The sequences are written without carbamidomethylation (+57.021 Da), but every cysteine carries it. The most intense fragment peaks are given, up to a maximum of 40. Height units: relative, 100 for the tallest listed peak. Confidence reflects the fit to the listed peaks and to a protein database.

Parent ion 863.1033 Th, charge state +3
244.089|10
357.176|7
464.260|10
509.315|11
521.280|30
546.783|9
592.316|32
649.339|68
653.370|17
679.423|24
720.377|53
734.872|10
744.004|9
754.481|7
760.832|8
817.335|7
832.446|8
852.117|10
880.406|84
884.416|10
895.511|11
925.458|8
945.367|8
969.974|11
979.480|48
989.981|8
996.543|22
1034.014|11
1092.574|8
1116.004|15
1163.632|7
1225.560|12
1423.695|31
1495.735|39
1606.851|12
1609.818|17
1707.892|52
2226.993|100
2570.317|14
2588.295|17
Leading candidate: RAPLAGLTDTPTDDALVCAGAGAAFR - fairly high
Theoretical neutral mass: 2586.2860 Da; Precursor error: +0.8 ppm; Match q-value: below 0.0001; Protein's organism: Caulobacter vibrioides; Neutral mass: 2586.288 Da
Annotation: 464.260 is y4; 509.315 is b5; 521.280 is y5; 546.783 is y11++; 592.316 is y6; 649.339 is y7; 679.423 is b7; 720.377 is y8; 880.406 is y9; 925.458 is b18-H2O++; 969.974 is b19++; 979.480 is y10; 989.981 is b20-NH3++; 996.543 is b10; 1034.014 is b21++; 1092.574 is y11; 1495.735 is b15; 1707.892 is b17

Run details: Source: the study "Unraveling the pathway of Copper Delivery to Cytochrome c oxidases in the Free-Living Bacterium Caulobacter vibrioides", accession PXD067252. The sample was taken from Caulobacter vibrioides NA1000. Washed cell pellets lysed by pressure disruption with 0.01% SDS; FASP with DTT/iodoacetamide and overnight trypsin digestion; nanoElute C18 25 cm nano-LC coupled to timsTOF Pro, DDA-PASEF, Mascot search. The sample: strain: NA1000; material: whole cells. Proteins were digested with trypsin. Run on timsTOF Pro.